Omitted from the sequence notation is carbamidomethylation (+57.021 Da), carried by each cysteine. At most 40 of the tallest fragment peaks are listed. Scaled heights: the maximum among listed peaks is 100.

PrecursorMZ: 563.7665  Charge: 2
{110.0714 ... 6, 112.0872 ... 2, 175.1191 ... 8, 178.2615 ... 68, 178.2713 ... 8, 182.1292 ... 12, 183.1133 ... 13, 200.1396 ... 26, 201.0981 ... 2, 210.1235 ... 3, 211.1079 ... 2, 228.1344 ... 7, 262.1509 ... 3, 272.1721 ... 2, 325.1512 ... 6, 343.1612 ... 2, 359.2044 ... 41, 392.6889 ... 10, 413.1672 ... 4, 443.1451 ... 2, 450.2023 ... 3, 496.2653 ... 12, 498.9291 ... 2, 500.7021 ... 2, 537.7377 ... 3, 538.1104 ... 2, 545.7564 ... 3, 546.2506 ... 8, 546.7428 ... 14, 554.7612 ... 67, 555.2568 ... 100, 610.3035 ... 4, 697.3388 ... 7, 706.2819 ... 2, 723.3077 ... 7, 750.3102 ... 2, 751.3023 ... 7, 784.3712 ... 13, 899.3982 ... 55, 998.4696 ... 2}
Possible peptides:
1. QVDSSNHPSR - secure, 99%
Mods: none
Chemical formula: C44H71N17O18
Mass error: +1.9 ppm
Explained intensity: 72%
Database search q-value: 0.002
Specificity: one end was not made by the enzyme
Residues the ladder does not order: none
Fragment ions:
110.0714 immonium H
112.0872 immonium R-NH3
175.1191 y1
200.1396 a2
210.1235 b2-H2O
211.1079 b2-NH3
228.1344 b2
262.1509 y2
325.1512 b3-H2O
343.1612 b3
359.2044 y3
392.6889 y7^2
413.1672 b4-NH3
450.2023 y8^2
496.2653 y4
554.7612 p-H2O^2
555.2568 p-NH3^2
610.3035 y5
697.3388 y6
750.3102 b7-H2O
751.3023 b7-NH3
784.3712 y7
899.3982 y8
998.4696 y9

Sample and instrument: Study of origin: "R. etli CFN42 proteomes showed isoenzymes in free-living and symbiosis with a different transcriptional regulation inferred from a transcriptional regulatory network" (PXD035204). Derived from Rhizobium etli CFN 42. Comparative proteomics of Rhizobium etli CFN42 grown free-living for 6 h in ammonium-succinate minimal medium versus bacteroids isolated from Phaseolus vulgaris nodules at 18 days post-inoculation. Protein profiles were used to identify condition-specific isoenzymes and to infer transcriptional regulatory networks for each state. Sample details: strain: CFN42; material: free-living cells; setting: free-living culture; time: 6 h growth; medium: minimal medium with ammonium chloride and succinate. The proteins underwent trypsin digestion. The peptide ions were fragmented by HCD; the mass spectrometer was LTQ.